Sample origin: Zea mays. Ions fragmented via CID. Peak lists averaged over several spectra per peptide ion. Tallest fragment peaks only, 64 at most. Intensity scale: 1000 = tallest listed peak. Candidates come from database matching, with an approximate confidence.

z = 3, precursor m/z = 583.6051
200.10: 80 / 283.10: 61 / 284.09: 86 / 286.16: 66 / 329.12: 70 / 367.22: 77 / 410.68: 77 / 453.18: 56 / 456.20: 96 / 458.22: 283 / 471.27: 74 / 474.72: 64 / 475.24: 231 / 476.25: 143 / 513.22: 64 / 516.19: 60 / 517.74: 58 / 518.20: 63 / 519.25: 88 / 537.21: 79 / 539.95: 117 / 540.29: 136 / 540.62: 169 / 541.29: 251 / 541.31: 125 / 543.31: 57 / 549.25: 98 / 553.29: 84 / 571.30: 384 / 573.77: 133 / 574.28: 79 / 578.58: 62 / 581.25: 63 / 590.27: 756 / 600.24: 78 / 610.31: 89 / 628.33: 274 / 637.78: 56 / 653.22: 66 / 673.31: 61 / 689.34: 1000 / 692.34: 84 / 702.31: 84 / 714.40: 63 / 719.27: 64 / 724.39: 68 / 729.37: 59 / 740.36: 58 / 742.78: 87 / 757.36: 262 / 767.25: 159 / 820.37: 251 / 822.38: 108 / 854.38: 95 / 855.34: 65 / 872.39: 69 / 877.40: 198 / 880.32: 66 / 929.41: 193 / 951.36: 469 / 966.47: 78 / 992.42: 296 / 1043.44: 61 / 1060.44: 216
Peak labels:
m/z 475.24: y4
m/z 590.27: y5 +D
m/z 689.34: y6 +V
m/z 820.37: y7 +M
m/z 410.68: y7^2
m/z 877.40: y8 +G
m/z 992.42: y9 +N[Deamidated]
m/z 458.22: b4
m/z 571.30: b5 +L
m/z 628.33: b6 +G
m/z 757.36: b7 +E
m/z 872.39: b8 +N[Deamidated]
m/z 929.41: b9 +G
m/z 1060.44: b10 +M
m/z 637.78: b12^2 +VD
m/z 702.31: b13^2 +E
m/z 553.29: b5-18
m/z 610.31: b6-18
m/z 854.38: b8-18
m/z 855.34: b8-17
m/z 456.20: b9-18^2
m/z 1043.44: b10-17
m/z 543.31: a5
m/z 729.37: a7
m/z 200.10: internal-AQ
m/z 476.25: y4 isotope
Candidates, best first:
- KAEELGEN[Deamidated]GMVDEAQK | 99%
Mods: deamidation on N8; Molecular formula: C71H117N19O30S; Calculated mass: 1747.7934 Da; Explained intensity: 60%